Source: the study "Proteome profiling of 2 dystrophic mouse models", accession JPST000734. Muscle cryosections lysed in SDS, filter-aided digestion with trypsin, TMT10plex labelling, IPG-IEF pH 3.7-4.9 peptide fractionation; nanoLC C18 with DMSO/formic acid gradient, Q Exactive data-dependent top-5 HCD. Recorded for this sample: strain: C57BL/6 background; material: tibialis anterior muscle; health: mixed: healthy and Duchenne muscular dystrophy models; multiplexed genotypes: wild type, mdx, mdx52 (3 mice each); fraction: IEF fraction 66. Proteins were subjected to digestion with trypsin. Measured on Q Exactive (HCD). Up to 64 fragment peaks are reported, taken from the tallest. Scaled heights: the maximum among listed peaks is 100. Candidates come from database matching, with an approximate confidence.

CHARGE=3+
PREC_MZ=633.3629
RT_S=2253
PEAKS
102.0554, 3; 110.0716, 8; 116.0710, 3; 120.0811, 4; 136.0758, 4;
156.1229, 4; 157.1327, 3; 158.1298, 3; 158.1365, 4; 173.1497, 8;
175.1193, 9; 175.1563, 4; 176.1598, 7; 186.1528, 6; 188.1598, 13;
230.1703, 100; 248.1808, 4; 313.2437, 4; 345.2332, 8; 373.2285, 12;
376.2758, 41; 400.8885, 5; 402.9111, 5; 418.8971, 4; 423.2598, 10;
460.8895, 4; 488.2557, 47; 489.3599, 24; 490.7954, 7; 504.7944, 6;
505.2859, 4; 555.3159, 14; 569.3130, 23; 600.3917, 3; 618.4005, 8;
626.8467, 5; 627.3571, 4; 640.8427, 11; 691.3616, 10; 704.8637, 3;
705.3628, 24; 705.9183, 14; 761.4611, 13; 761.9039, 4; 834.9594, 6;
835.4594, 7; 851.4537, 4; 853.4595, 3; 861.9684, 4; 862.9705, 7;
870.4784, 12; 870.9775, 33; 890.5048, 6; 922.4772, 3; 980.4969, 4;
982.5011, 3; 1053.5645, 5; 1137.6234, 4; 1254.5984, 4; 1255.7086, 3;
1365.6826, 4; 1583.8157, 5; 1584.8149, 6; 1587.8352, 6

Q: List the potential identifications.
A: [TMT6plex]-E[Methyl]DK[TMT6plex]YEE[Methyl]EIK[TMT6plex] (fairly high, 90%)

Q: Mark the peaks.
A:
imm E 102.0554
imm Y 136.0758
intact tag 230.1703
a1 345.2332
b1 373.2285
y1 376.2758
b3++ 423.2598
b2 488.2557
y2 489.3599
b4++ 504.7944
b5++ 569.3130
y3-H2O 600.3917
y3 618.4005
precursor-H2O+++ 627.3571
b6++ 640.8427
b7++ 705.3628
y7++ 705.9183
y4 761.4611
b8++ 761.9039
y5 890.5048
y6 1053.5645
b5 1137.6234

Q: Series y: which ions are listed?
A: y1, y2, y3, y4, y5, y6 and y7.

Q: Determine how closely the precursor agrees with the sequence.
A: Since the calculated m/z is 633.3624, the error works out to +0.8 ppm.